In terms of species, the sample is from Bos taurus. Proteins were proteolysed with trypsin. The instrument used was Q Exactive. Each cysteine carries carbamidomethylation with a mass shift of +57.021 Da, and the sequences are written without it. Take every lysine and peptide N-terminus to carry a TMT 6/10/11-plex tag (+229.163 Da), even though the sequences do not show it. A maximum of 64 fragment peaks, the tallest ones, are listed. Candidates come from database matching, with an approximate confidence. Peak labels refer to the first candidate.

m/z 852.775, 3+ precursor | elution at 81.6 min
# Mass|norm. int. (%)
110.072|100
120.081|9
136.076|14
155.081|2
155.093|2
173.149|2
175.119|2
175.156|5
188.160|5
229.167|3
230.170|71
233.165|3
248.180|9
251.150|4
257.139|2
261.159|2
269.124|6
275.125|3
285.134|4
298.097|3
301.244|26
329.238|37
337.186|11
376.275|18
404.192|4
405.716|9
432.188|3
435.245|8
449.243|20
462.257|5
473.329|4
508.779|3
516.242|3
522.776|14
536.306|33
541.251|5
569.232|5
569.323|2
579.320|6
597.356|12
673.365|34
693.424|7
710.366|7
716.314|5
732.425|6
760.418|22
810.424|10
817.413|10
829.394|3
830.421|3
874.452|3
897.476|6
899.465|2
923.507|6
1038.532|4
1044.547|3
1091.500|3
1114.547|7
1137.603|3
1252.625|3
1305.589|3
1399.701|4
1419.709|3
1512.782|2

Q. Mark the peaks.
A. 110.072 -> imm(H), 230.170 -> cleaved tag, 329.238 -> b1, 673.365 -> y3, 536.306 -> y2, 301.244 -> a1, 760.418 -> b5, 449.243 -> b6^2, 376.275 -> y1, 136.076 -> imm(Y), 522.776 -> b7^2, 597.356 -> b4, 337.186 -> y3^2, 810.424 -> y4, 817.413 -> b12^2, 120.081 -> imm(F), 405.716 -> y4^2, 1114.547 -> y16^2, 710.366 -> b10^2, 923.507 -> y5, 732.425 -> a5, 579.320 -> b8^2, 269.124 -> internal PGN, 897.476 -> b6, 716.314 -> internal PGNYHF, 462.257 -> y5^2, 1038.532 -> y6, 251.150 -> internal LH, 285.134 -> internal HF, 1399.701 -> y9, 275.125 -> internal HH, 1252.625 -> y8, 298.097 -> internal HC, 432.188 -> internal PGNY, 1137.603 -> y7, 233.165 -> internal FL-CO, 1044.547 -> b7, 155.081 -> internal PG, 257.139 -> internal HF-CO, 261.159 -> internal FL, 1512.782 -> y10

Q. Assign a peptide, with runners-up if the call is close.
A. VPGNYHFLFDVDLHHCK
Confidence: 99%

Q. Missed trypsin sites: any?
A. No.